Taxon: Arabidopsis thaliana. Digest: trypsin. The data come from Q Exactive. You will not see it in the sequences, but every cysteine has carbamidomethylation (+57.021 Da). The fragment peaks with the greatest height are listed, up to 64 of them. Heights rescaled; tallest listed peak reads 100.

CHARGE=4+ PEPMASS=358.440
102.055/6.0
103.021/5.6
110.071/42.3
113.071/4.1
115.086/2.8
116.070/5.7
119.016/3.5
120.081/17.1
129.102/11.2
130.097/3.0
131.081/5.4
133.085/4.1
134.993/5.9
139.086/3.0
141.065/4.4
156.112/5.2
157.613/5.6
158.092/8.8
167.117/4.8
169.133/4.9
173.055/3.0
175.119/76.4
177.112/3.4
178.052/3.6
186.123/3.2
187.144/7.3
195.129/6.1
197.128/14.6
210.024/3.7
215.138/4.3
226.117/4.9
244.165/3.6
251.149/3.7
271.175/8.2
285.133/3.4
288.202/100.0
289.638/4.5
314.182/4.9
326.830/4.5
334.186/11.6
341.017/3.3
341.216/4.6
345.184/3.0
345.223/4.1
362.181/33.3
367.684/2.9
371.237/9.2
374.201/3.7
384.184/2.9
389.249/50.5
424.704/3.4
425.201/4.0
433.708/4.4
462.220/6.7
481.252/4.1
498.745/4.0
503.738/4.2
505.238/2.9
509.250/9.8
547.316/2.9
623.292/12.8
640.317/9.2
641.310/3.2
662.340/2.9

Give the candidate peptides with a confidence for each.
- ELHFNKDGTTIR (very high, 99%)

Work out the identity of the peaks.
175.12 y1 | 288.20 y2 | 389.25 y3 | 195.13 y3++ | 547.32 y5 | 662.34 y6 | 641.31 b5 | 158.09 y1-NH3 | 271.18 y2-NH3 | 371.24 y3-H2O | 186.12 y3-H2O++ | 362.18 b3-H2O | 509.25 b4-H2O | 623.29 b5-H2O | 433.71 b7-H2O++ | 462.22 b8-H2O++ | 102.06 a1 | 215.14 a2 | 173.06 DG internal | 251.15 LH internal | 285.13 HF internal | 505.24 FNKD internal | 110.07 immonium H | 120.08 immonium F

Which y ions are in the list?
y1, y2, y3, y5 and y6.